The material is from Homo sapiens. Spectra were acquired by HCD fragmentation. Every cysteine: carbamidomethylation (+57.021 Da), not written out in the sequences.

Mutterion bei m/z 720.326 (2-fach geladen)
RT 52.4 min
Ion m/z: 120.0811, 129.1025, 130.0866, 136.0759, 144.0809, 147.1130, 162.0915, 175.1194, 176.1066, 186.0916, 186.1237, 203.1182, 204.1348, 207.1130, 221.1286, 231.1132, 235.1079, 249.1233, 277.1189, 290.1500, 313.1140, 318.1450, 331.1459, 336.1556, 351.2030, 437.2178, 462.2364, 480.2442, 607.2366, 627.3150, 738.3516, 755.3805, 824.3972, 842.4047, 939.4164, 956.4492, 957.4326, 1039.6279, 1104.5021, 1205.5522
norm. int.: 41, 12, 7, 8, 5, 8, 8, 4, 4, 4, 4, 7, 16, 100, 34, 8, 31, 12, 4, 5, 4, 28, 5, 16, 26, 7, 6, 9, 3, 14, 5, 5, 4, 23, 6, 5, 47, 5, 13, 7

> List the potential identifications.
SFTFN(+0.98)SQFEFGK
P(correct): 0.99

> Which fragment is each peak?
120.0811 (imm(F)) | 129.1025 (y1-H2O) | 130.0866 (y1-NH3) | 147.1130 (y1) | 186.1237 (y2-H2O) | 204.1348 (y2) | 207.1130 (a2) | 221.1286 (internal FT-CO) | 231.1132 (internal FT-H2O) | 235.1079 (b2) | 249.1233 (internal FT) | 277.1189 (internal FE) | 318.1450 (b3-H2O) | 336.1556 (b3) | 351.2030 (y3) | 462.2364 (y4-H2O) | 480.2442 (y4) | 627.3150 (y5) | 738.3516 (y6-NH3) | 755.3805 (y6) | 824.3972 (y7-H2O) | 842.4047 (y7) | 939.4164 (y8-H2O) | 957.4326 (y8) | 1104.5021 (y9) | 1205.5522 (y10)

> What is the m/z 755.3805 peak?
Assignment for m/z 755.3805: y6, i.e. the last 6 residues (QFEFGK), charge 1+.

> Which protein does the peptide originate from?
Growth/differentiation factor 9 (GDF9, O60383), residues 196 to 207.